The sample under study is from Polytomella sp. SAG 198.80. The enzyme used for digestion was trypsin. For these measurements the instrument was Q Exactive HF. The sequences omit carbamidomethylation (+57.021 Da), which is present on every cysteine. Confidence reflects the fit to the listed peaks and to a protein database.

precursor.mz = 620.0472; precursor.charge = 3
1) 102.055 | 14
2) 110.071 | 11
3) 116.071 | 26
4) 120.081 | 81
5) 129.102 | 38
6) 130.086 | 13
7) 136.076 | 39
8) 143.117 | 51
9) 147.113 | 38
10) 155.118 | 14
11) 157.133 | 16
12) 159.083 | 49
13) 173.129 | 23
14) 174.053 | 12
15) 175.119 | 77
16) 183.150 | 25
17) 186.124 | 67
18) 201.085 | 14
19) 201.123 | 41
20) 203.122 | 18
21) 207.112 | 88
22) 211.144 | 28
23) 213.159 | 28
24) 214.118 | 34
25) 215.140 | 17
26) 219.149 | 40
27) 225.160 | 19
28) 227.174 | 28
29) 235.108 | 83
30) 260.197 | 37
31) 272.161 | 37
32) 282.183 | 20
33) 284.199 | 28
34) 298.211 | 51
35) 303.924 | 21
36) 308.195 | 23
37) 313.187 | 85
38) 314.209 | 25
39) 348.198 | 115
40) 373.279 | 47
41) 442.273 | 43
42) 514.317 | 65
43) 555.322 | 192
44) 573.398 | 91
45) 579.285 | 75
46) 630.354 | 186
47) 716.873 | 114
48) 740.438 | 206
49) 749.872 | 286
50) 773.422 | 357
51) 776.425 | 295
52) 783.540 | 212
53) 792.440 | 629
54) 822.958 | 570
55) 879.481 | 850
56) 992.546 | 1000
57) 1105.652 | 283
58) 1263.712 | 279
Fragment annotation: y1 +R = 175.119, y6++ = 348.198, y7 +P = 792.440, y8 +S = 879.481, y9 +L = 992.546, y10 +L = 1105.652, y12 +SA = 1263.712, internal-LS-CO = 173.129, internal-LS = 201.123, internal-VL = 213.159, internal-LL = 227.174, internal-SAL = 272.161, internal-LAL = 298.211, internal-LLS = 314.209, imm(H) = 110.071
Match: VVLALVSALLSPHQAALR 0.90
Mods: none; Precursor mass error: -0.1 ppm; Intensity explained: 48%; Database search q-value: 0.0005; Neutral mass: 1857.120 Da; Order not fixed by the main ion series: V1-V6, S7-A8, H13-L17